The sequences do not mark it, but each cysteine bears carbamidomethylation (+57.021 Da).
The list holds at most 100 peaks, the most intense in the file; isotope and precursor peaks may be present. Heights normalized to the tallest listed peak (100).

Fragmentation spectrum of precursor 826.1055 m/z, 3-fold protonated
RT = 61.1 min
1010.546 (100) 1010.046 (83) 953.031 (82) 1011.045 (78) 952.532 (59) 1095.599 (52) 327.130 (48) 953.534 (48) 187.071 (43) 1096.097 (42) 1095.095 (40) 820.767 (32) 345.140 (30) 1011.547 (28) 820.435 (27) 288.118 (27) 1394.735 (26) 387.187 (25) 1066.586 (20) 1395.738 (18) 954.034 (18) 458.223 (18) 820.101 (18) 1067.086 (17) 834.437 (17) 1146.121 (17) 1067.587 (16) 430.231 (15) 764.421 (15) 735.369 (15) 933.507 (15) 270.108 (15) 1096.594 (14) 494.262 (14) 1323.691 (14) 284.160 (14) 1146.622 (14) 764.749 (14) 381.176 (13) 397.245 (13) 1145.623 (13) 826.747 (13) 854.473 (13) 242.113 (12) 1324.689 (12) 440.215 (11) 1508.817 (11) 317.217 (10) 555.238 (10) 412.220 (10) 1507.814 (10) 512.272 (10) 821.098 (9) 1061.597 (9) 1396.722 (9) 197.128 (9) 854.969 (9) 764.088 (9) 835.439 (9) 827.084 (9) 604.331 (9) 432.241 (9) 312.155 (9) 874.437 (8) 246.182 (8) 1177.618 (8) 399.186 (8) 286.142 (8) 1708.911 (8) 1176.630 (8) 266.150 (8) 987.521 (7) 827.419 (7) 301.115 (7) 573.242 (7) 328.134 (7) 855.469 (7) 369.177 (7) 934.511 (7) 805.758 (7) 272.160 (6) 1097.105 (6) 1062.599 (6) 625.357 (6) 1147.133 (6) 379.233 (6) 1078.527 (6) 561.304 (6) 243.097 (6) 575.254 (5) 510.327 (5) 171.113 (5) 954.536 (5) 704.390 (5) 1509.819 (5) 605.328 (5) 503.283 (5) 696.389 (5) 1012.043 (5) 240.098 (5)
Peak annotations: int. GI (171.113) | b2 (187.071) | int. PV (197.128) | y2 (246.182) | int. PVS-H2O (266.150) | b3-H2O (270.108) | int. TGI (272.160) | int. PVS (284.160) | int. GID (286.142) | b3 (288.118) | int. DPV (312.155) | y3 (317.217) | b4-H2O (327.130) | b4-H2O iso1 (328.134) | b4 (345.140) | int. TGID (387.187) | int. PVSL (397.245) | int. DPVS (399.186) | a5 (430.231) | y4 (432.241) | b5-H2O (440.215) | b5 (458.223) | y5 (503.283) | int. PVSLI (510.327) | b6-H2O (555.238) | y6 (604.331) | y7 (735.369) | y22 3+ (764.088) | y22 3+ iso1 (764.421) | y22 3+ iso2 (764.749) | p-H2O 3+ (820.101) | p-H2O 3+ iso1 (820.435) | p-H2O 3+ iso2 (820.767) | p-H2O 3+ iso3 (821.098) | y8 (834.437) | y8 iso1 (835.439) | y16 2+ (854.473) | y16 2+ iso1 (854.969) | y16 2+ iso2 (855.469) | y9 (933.507) | y9 iso1 (934.511) | y18 2+ (952.532) | y18 2+ iso1 (953.031) | y18 2+ iso2 (953.534) | y18 2+ iso3 (954.034) | b19 2+ (987.521) | y19 2+ (1010.046) | y19 2+ iso1 (1010.546) | y19 2+ iso2 (1011.045) | y19 2+ iso3 (1011.547) | y10 (1061.597) | y10 iso1 (1062.599) | y20 2+ (1066.586) | y20 2+ iso1 (1067.086) | y20 2+ iso2 (1067.587) | y21 2+ (1095.095) | y21 2+ iso1 (1095.599) | y21 2+ iso2 (1096.097) | y21 2+ iso3 (1096.594) | y22 2+ (1145.623) | y22 2+ iso1 (1146.121) | y22 2+ iso2 (1146.622) | y22 2+ iso3 (1147.133) | y11 (1176.630) | y12 (1323.691) | y12 iso1 (1324.689) | y13 (1394.735) | y13 iso1 (1395.738) | y14 (1507.814) | y14 iso1 (1508.817) | y14 iso2 (1509.819)
Candidate: DATGIDPVSLIAFDKVVMTADAVK
Confidence: firm, 99%
Lower-ranked matches: none found
Theoretical neutral mass: 2475.2931 Da
Explained intensity: 87%
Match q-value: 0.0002
Observed mass: 2475.295 Da
Order not shown by the fragments: D1-A2, P7-V8, S9-L10, V23-K24

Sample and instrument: Digest: trypsin. Spectra were acquired by HCD fragmentation.